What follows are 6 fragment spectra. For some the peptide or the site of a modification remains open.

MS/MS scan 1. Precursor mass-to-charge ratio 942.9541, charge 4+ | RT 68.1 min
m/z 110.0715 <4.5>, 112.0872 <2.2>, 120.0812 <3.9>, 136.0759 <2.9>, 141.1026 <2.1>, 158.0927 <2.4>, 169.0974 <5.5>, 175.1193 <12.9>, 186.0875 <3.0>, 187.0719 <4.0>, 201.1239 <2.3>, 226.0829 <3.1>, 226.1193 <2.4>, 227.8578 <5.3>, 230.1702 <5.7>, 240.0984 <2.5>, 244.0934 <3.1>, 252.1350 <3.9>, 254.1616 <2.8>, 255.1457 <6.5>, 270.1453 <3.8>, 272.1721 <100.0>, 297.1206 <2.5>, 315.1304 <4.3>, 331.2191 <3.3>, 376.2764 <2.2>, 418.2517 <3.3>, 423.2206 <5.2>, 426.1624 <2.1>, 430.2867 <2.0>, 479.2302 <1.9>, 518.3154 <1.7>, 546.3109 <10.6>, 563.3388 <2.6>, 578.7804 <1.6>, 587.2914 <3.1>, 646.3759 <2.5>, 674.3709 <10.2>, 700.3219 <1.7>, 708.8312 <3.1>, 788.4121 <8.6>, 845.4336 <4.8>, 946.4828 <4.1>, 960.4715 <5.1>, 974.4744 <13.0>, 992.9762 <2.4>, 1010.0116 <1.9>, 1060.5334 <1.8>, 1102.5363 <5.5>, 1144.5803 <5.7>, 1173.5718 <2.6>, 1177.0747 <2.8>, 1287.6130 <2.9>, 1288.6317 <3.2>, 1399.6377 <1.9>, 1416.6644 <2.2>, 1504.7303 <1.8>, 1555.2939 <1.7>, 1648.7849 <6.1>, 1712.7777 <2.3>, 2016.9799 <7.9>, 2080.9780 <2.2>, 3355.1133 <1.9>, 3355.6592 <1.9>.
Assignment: (tmt)-TSQQNGEQANEPATVGSVAGGGRYDNLVGM(ox)FDPR isolated at M+1 [likely]; alternatively (tmt)-TSQQNGEQANEPATVGSVAGGGRYDN(deam)LVGM(ox)FDPR [long shot]
Matched peaks under the best match:
m/z 110.0715 <4.5> "unassigned", 112.0872 <2.2> "imm. R-17", 120.0812 <3.9> "imm. F", 136.0759 <2.9> "imm. Y", 141.1026 <2.1> "internal-PA-28", 158.0927 <2.4> "y1-17", 169.0974 <5.5> "internal-PA", 175.1193 <12.9> "y1", 186.0875 <3.0> "internal-AN", 187.0719 <4.0> "internal-GE", 201.1239 <2.3> "internal-TV", 226.0829 <3.1> "internal-NE-18", 226.1193 <2.4> "unassigned", 227.8578 <5.3> "unassigned", 230.1702 <5.7> "cleaved tag", 240.0984 <2.5> "unassigned", 244.0934 <3.1> "internal-NE", 252.1350 <3.9> "internal-PAT-18", 254.1616 <2.8> "y2-18", 255.1457 <6.5> "y2-17", 270.1453 <3.8> "internal-PAT", 272.1721 <100.0> "y2", 297.1206 <2.5> "internal-GEQ-18", 315.1304 <4.3> "internal-GEQ", 331.2191 <3.3> "b1", 376.2764 <2.2> "unassigned", 418.2517 <3.3> "b2", 423.2206 <5.2> "unassigned", 426.1624 <2.1> "unassigned", 430.2867 <2.0> "unassigned", 479.2302 <1.9> "unassigned", 518.3154 <1.7> "a3", 546.3109 <10.6> "b3", 563.3388 <2.6> "unassigned", 578.7804 <1.6> "unassigned", 587.2914 <3.1> "unassigned", 646.3759 <2.5> "a4", 674.3709 <10.2> "b4", 700.3219 <1.7> "unassigned", 708.8312 <3.1> "unassigned", 788.4121 <8.6> "b5", 845.4336 <4.8> "b6", 946.4828 <4.1> "a7", 960.4715 <5.1> "unassigned", 974.4744 <13.0> "b7", 992.9762 <2.4> "unassigned", 1010.0116 <1.9> "unassigned", 1060.5334 <1.8> "unassigned", 1102.5363 <5.5> "b8", 1144.5803 <5.7> "unassigned", 1173.5718 <2.6> "b9", 1177.0747 <2.8> "unassigned", 1287.6130 <2.9> "b10", 1288.6317 <3.2> "unassigned", 1399.6377 <1.9> "b11-17", 1416.6644 <2.2> "b11", 1504.7303 <1.8> "unassigned", 1555.2939 <1.7> "unassigned", 1648.7849 <6.1> "unassigned", 1712.7777 <2.3> "unassigned", 2016.9799 <7.9> "unassigned", 2080.9780 <2.2> "unassigned", 3355.1133 <1.9> "unassigned", 3355.6592 <1.9> "unassigned".

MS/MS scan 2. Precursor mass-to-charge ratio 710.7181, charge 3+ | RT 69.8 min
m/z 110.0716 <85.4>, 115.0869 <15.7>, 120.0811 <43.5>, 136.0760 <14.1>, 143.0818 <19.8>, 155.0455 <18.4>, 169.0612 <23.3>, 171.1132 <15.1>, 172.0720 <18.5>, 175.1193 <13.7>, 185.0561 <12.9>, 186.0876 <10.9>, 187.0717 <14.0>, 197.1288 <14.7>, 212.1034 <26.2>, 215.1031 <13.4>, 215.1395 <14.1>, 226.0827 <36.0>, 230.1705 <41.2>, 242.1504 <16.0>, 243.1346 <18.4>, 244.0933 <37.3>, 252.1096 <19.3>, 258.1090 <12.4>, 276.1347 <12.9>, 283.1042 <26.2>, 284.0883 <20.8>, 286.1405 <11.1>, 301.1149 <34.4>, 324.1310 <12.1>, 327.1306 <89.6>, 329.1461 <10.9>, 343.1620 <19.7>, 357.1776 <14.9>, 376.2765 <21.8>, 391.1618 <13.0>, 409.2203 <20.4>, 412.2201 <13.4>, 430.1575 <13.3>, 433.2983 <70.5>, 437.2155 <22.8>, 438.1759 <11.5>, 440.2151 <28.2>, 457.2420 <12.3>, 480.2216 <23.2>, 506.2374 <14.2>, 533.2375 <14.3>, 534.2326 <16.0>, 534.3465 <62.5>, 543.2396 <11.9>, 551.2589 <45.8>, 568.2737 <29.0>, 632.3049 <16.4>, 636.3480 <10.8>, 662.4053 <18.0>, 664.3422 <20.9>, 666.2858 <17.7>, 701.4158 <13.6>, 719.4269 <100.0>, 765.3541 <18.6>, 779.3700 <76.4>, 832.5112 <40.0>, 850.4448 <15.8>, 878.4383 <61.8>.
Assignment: AAVDAGFVPNDLQIGQTGK(tmt) [near certain]
Modified residues: a TMT 6/10/11-plex tag on K19; Stretches of unproven order: A5-F7, V8-Q13
Matched peaks:
m/z 110.0716 <85.4> "unassigned", 115.0869 <15.7> "a2", 120.0811 <43.5> "imm. F", 136.0760 <14.1> "unassigned", 143.0818 <19.8> "b2", 155.0455 <18.4> "unassigned", 169.0612 <23.3> "unassigned", 171.1132 <15.1> "unassigned", 172.0720 <18.5> "unassigned", 175.1193 <13.7> "unassigned", 185.0561 <12.9> "unassigned", 186.0876 <10.9> "unassigned", 187.0717 <14.0> "unassigned", 197.1288 <14.7> "unassigned", 212.1034 <26.2> "unassigned", 215.1031 <13.4> "unassigned", 215.1395 <14.1> "unassigned", 226.0827 <36.0> "unassigned", 230.1705 <41.2> "cleaved tag", 242.1504 <16.0> "b3", 243.1346 <18.4> "unassigned", 244.0933 <37.3> "internal-DAG", 252.1096 <19.3> "unassigned", 258.1090 <12.4> "unassigned", 276.1347 <12.9> "internal-AGF", 283.1042 <26.2> "unassigned", 284.0883 <20.8> "unassigned", 286.1405 <11.1> "internal-AVD", 301.1149 <34.4> "unassigned", 324.1310 <12.1> "unassigned", 327.1306 <89.6> "internal-PND", 329.1461 <10.9> "unassigned", 343.1620 <19.7> "internal-NDL", 357.1776 <14.9> "b4", 376.2765 <21.8> "y1", 391.1618 <13.0> "internal-DAGF", 409.2203 <20.4> "unassigned", 412.2201 <13.4> "unassigned", 430.1575 <13.3> "unassigned", 433.2983 <70.5> "y2", 437.2155 <22.8> "unassigned", 438.1759 <11.5> "unassigned", 440.2151 <28.2> "internal-PNDL", 457.2420 <12.3> "unassigned", 480.2216 <23.2> "unassigned", 506.2374 <14.2> "unassigned", 533.2375 <14.3> "unassigned", 534.2326 <16.0> "unassigned", 534.3465 <62.5> "y3", 543.2396 <11.9> "unassigned", 551.2589 <45.8> "unassigned", 568.2737 <29.0> "internal-PNDLQ", 632.3049 <16.4> "b7", 636.3480 <10.8> "unassigned", 662.4053 <18.0> "y4", 664.3422 <20.9> "unassigned", 666.2858 <17.7> "unassigned", 701.4158 <13.6> "y5-18", 719.4269 <100.0> "y5", 765.3541 <18.6> "unassigned", 779.3700 <76.4> "unassigned", 832.5112 <40.0> "y6", 850.4448 <15.8> "unassigned", 878.4383 <61.8> "unassigned".

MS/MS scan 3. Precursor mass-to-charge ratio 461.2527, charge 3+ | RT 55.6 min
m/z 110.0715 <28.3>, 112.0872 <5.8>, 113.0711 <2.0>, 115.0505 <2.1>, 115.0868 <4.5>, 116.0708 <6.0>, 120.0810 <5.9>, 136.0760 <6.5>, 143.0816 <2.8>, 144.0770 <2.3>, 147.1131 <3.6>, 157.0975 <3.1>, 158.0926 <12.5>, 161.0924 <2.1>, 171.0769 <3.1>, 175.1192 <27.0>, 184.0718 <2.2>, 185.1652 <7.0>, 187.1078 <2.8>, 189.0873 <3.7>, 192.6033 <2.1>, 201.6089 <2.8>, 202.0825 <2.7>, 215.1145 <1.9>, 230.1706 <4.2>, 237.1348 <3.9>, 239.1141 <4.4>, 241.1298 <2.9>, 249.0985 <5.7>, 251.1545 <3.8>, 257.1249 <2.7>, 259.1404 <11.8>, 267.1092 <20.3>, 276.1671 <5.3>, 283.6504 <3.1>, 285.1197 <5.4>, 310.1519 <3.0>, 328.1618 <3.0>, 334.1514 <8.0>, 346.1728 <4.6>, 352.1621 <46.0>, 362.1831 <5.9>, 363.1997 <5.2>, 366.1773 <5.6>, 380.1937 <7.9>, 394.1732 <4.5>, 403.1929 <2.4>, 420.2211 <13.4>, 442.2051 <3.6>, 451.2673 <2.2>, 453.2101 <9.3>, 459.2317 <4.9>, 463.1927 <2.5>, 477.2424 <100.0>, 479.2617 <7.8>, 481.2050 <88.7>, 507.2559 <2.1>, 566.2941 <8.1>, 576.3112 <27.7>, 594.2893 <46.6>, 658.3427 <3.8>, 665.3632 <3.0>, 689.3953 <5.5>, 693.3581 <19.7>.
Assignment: DVHEIVLVGGSTR [near certain]
Modified residues: none; Stretches of unproven order: D1-H3
Matched peaks:
m/z 110.0715 <28.3> "imm. H", 112.0872 <5.8> "imm. R-17", 113.0711 <2.0> "unassigned", 115.0505 <2.1> "internal-GG", 115.0868 <4.5> "unassigned", 116.0708 <6.0> "unassigned", 120.0810 <5.9> "unassigned", 136.0760 <6.5> "unassigned", 143.0816 <2.8> "unassigned", 144.0770 <2.3> "unassigned", 147.1131 <3.6> "unassigned", 157.0975 <3.1> "internal-VG", 158.0926 <12.5> "y1-17", 161.0924 <2.1> "internal-ST-28", 171.0769 <3.1> "internal-ST-18", 175.1192 <27.0> "y1", 184.0718 <2.2> "internal-GGS-18", 185.1652 <7.0> "unassigned", 187.1078 <2.8> "a2", 189.0873 <3.7> "internal-ST", 192.6033 <2.1> "unassigned", 201.6089 <2.8> "y4-18^2", 202.0825 <2.7> "internal-GGS", 215.1145 <1.9> "unassigned", 230.1706 <4.2> "unassigned", 237.1348 <3.9> "internal-VH", 239.1141 <4.4> "internal-HE-28", 241.1298 <2.9> "unassigned", 249.0985 <5.7> "internal-HE-18", 251.1545 <3.8> "unassigned", 257.1249 <2.7> "unassigned", 259.1404 <11.8> "y2-17", 267.1092 <20.3> "internal-HE", 276.1671 <5.3> "y2", 283.6504 <3.1> "unassigned", 285.1197 <5.4> "unassigned", 310.1519 <3.0> "unassigned", 328.1618 <3.0> "unassigned", 334.1514 <8.0> "b3-18", 346.1728 <4.6> "y3-17", 352.1621 <46.0> "b3", 362.1831 <5.9> "internal-HEI-18", 363.1997 <5.2> "y3", 366.1773 <5.6> "internal-VHE", 380.1937 <7.9> "internal-HEI", 394.1732 <4.5> "unassigned", 403.1929 <2.4> "y4-17", 420.2211 <13.4> "y4", 442.2051 <3.6> "unassigned", 451.2673 <2.2> "unassigned", 453.2101 <9.3> "a4", 459.2317 <4.9> "y5-18", 463.1927 <2.5> "b4-18", 477.2424 <100.0> "y5", 479.2617 <7.8> "internal-VHEI", 481.2050 <88.7> "b4", 507.2559 <2.1> "unassigned", 566.2941 <8.1> "a5", 576.3112 <27.7> "y6", 594.2893 <46.6> "b5", 658.3427 <3.8> "unassigned", 665.3632 <3.0> "a6", 689.3953 <5.5> "y7", 693.3581 <19.7> "b6".

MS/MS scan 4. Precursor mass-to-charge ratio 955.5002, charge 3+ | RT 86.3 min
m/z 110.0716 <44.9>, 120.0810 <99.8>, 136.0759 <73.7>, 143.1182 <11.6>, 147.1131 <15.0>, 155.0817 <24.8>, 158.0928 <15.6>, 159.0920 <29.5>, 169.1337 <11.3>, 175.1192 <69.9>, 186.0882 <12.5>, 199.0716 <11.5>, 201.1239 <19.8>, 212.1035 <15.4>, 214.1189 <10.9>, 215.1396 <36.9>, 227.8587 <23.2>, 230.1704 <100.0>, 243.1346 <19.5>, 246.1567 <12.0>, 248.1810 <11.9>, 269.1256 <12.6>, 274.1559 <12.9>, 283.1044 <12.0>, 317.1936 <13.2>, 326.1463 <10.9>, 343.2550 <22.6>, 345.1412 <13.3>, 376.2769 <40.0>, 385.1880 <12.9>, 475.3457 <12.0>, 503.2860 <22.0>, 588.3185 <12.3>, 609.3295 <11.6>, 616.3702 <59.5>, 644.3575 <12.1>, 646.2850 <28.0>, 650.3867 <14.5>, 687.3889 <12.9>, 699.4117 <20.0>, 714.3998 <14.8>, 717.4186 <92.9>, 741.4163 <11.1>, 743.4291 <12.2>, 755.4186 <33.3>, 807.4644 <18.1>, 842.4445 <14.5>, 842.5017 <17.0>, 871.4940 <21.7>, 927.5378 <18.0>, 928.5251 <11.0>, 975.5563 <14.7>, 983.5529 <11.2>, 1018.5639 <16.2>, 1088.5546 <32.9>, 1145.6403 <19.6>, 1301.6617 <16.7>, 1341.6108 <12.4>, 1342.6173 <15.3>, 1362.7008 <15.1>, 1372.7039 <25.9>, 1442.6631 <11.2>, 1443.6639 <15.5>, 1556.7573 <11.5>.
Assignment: (tmt)-MAALTP(ox)GFTGADIANVC(cam)NEAALIAAR isolated at M+1 [toss-up]
Matched peaks:
m/z 110.0716 <44.9> "unassigned", 120.0810 <99.8> "imm. F", 136.0759 <73.7> "unassigned", 143.1182 <11.6> "unassigned", 147.1131 <15.0> "unassigned", 155.0817 <24.8> "unassigned", 158.0928 <15.6> "y1-17", 159.0920 <29.5> "unassigned", 169.1337 <11.3> "unassigned", 175.1192 <69.9> "y1", 186.0882 <12.5> "unassigned", 199.0716 <11.5> "unassigned", 201.1239 <19.8> "unassigned", 212.1035 <15.4> "unassigned", 214.1189 <10.9> "unassigned", 215.1396 <36.9> "unassigned", 227.8587 <23.2> "unassigned", 230.1704 <100.0> "cleaved tag", 243.1346 <19.5> "unassigned", 246.1567 <12.0> "y2", 248.1810 <11.9> "unassigned", 269.1256 <12.6> "unassigned", 274.1559 <12.9> "unassigned", 283.1044 <12.0> "unassigned", 317.1936 <13.2> "y3", 326.1463 <10.9> "unassigned", 343.2550 <22.6> "unassigned", 345.1412 <13.3> "internal-TGAD", 376.2769 <40.0> "unassigned", 385.1880 <12.9> "unassigned", 475.3457 <12.0> "unassigned", 503.2860 <22.0> "b3", 588.3185 <12.3> "unassigned", 609.3295 <11.6> "unassigned", 616.3702 <59.5> "b4", 644.3575 <12.1> "unassigned", 646.2850 <28.0> "unassigned", 650.3867 <14.5> "unassigned", 687.3889 <12.9> "unassigned", 699.4117 <20.0> "b5-18", 714.3998 <14.8> "unassigned", 717.4186 <92.9> "b5", 741.4163 <11.1> "unassigned", 743.4291 <12.2> "unassigned", 755.4186 <33.3> "unassigned", 807.4644 <18.1> "unassigned", 842.4445 <14.5> "unassigned", 842.5017 <17.0> "unassigned", 871.4940 <21.7> "unassigned", 927.5378 <18.0> "unassigned", 928.5251 <11.0> "y9", 975.5563 <14.7> "unassigned", 983.5529 <11.2> "unassigned", 1018.5639 <16.2> "unassigned", 1088.5546 <32.9> "y10", 1145.6403 <19.6> "unassigned", 1301.6617 <16.7> "y12", 1341.6108 <12.4> "unassigned", 1342.6173 <15.3> "unassigned", 1362.7008 <15.1> "unassigned", 1372.7039 <25.9> "y13", 1442.6631 <11.2> "unassigned", 1443.6639 <15.5> "unassigned", 1556.7573 <11.5> "unassigned".

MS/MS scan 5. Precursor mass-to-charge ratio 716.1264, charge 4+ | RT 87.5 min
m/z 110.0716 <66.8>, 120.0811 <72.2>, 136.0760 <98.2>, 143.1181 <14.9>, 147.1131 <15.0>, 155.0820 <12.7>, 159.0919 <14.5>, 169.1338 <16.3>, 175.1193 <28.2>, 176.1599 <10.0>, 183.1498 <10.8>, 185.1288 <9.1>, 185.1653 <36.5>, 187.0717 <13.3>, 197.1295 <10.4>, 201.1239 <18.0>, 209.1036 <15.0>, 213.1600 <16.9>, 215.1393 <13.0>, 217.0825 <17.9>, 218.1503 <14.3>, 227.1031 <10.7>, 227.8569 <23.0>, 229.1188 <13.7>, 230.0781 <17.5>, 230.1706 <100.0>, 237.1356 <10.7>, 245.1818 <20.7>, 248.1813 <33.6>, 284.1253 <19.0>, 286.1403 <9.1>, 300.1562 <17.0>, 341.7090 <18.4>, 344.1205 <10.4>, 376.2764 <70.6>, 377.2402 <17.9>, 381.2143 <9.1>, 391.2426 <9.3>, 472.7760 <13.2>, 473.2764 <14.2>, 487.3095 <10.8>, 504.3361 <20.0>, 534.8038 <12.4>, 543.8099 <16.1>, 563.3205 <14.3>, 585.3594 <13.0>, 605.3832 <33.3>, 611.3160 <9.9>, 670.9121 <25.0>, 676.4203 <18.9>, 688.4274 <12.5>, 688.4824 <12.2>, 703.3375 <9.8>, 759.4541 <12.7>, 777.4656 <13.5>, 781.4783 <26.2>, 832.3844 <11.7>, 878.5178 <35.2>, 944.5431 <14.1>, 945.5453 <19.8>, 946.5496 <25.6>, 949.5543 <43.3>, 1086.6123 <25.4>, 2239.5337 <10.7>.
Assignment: VINDNFEIVEGLMTTVHATTATQK(tmt) [very likely]
Modified residues: a TMT 6/10/11-plex tag on K24; Stretches of unproven order: V1-I2, N3-F6, I8-V16
Matched peaks:
m/z 110.0716 <66.8> "imm. H", 120.0811 <72.2> "imm. F", 136.0760 <98.2> "unassigned", 143.1181 <14.9> "unassigned", 147.1131 <15.0> "unassigned", 155.0820 <12.7> "unassigned", 159.0919 <14.5> "unassigned", 169.1338 <16.3> "unassigned", 175.1193 <28.2> "unassigned", 176.1599 <10.0> "unassigned", 183.1498 <10.8> "unassigned", 185.1288 <9.1> "unassigned", 185.1653 <36.5> "a2", 187.0717 <13.3> "unassigned", 197.1295 <10.4> "unassigned", 201.1239 <18.0> "unassigned", 209.1036 <15.0> "unassigned", 213.1600 <16.9> "b2", 215.1393 <13.0> "unassigned", 217.0825 <17.9> "unassigned", 218.1503 <14.3> "unassigned", 227.1031 <10.7> "unassigned", 227.8569 <23.0> "unassigned", 229.1188 <13.7> "unassigned", 230.0781 <17.5> "unassigned", 230.1706 <100.0> "cleaved tag", 237.1356 <10.7> "unassigned", 245.1818 <20.7> "unassigned", 248.1813 <33.6> "unassigned", 284.1253 <19.0> "unassigned", 286.1403 <9.1> "internal-VEG", 300.1562 <17.0> "internal-EGL", 341.7090 <18.4> "unassigned", 344.1205 <10.4> "internal-NDN", 376.2764 <70.6> "y1", 377.2402 <17.9> "unassigned", 381.2143 <9.1> "unassigned", 391.2426 <9.3> "unassigned", 472.7760 <13.2> "unassigned", 473.2764 <14.2> "unassigned", 487.3095 <10.8> "y2-17", 504.3361 <20.0> "y2", 534.8038 <12.4> "y8-18^2", 543.8099 <16.1> "y8^2", 563.3205 <14.3> "unassigned", 585.3594 <13.0> "unassigned", 605.3832 <33.3> "y3", 611.3160 <9.9> "unassigned", 670.9121 <25.0> "unassigned", 676.4203 <18.9> "y4", 688.4274 <12.5> "unassigned", 688.4824 <12.2> "unassigned", 703.3375 <9.8> "b6", 759.4541 <12.7> "y5-18", 777.4656 <13.5> "y5", 781.4783 <26.2> "unassigned", 832.3844 <11.7> "b7", 878.5178 <35.2> "y6", 944.5431 <14.1> "unassigned", 945.5453 <19.8> "unassigned", 946.5496 <25.6> "unassigned", 949.5543 <43.3> "y7", 1086.6123 <25.4> "y8", 2239.5337 <10.7> "unassigned".

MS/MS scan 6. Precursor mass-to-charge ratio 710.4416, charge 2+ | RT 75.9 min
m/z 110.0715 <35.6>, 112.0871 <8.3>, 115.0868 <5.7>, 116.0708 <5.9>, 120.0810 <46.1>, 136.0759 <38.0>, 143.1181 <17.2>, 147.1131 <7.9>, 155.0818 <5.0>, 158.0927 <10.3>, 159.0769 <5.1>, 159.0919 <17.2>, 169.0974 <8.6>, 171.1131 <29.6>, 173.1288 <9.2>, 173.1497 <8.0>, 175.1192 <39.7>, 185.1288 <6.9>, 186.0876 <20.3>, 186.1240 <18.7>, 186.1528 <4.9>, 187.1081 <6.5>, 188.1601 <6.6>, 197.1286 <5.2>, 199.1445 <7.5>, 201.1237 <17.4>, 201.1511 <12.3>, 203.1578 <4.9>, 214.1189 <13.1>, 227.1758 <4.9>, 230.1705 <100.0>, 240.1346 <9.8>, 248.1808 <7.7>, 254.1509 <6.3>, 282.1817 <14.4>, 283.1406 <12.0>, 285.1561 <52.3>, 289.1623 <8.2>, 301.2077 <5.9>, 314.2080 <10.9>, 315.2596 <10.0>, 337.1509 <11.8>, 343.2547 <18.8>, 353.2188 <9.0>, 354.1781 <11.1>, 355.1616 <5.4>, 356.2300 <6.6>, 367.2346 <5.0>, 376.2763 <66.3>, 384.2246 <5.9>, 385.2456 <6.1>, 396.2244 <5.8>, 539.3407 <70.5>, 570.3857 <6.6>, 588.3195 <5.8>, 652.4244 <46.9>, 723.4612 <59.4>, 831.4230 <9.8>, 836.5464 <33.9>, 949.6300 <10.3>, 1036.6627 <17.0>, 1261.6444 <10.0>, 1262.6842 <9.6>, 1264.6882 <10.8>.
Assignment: VANVSLLALYK(tmt) [near certain]
Modified residues: a TMT 6/10/11-plex tag on K11; Stretches of unproven order: V1-A2
Matched peaks:
m/z 110.0715 <35.6> "unassigned", 112.0871 <8.3> "unassigned", 115.0868 <5.7> "unassigned", 116.0708 <5.9> "unassigned", 120.0810 <46.1> "unassigned", 136.0759 <38.0> "imm. Y", 143.1181 <17.2> "a2", 147.1131 <7.9> "unassigned", 155.0818 <5.0> "unassigned", 158.0927 <10.3> "internal-AN-28", 159.0769 <5.1> "unassigned", 159.0919 <17.2> "unassigned", 169.0974 <8.6> "internal-VS-18", 171.1131 <29.6> "b2", 173.1288 <9.2> "internal-SL-28", 173.1497 <8.0> "unassigned", 175.1192 <39.7> "unassigned", 185.1288 <6.9> "internal-LA", 186.0876 <20.3> "internal-AN", 186.1240 <18.7> "internal-NV-28", 186.1528 <4.9> "unassigned", 187.1081 <6.5> "internal-VS", 188.1601 <6.6> "unassigned", 197.1286 <5.2> "unassigned", 199.1445 <7.5> "unassigned", 201.1237 <17.4> "internal-SL", 201.1511 <12.3> "unassigned", 203.1578 <4.9> "unassigned", 214.1189 <13.1> "internal-NV", 227.1758 <4.9> "internal-LL", 230.1705 <100.0> "cleaved tag", 240.1346 <9.8> "unassigned", 248.1808 <7.7> "unassigned", 254.1509 <6.3> "unassigned", 282.1817 <14.4> "unassigned", 283.1406 <12.0> "unassigned", 285.1561 <52.3> "b3", 289.1623 <8.2> "unassigned", 301.2077 <5.9> "unassigned", 314.2080 <10.9> "internal-SLL", 315.2596 <10.0> "unassigned", 337.1509 <11.8> "unassigned", 343.2547 <18.8> "unassigned", 353.2188 <9.0> "unassigned", 354.1781 <11.1> "unassigned", 355.1616 <5.4> "unassigned", 356.2300 <6.6> "a4", 367.2346 <5.0> "unassigned", 376.2763 <66.3> "y1", 384.2246 <5.9> "b4", 385.2456 <6.1> "internal-SLLA", 396.2244 <5.8> "unassigned", 539.3407 <70.5> "y2", 570.3857 <6.6> "unassigned", 588.3195 <5.8> "unassigned", 652.4244 <46.9> "y3", 723.4612 <59.4> "y4", 831.4230 <9.8> "unassigned", 836.5464 <33.9> "y5", 949.6300 <10.3> "y6", 1036.6627 <17.0> "y7", 1261.6444 <10.0> "unassigned", 1262.6842 <9.6> "unassigned", 1264.6882 <10.8> "unassigned".

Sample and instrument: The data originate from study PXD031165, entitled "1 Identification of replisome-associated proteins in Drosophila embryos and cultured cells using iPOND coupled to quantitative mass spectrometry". The sample under study is from Drosophila melanogaster. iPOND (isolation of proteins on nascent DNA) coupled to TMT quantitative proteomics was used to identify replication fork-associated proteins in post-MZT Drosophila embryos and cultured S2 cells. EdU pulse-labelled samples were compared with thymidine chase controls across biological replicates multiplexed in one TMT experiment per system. Protease used: trypsin. Fragmentation was done with HCD.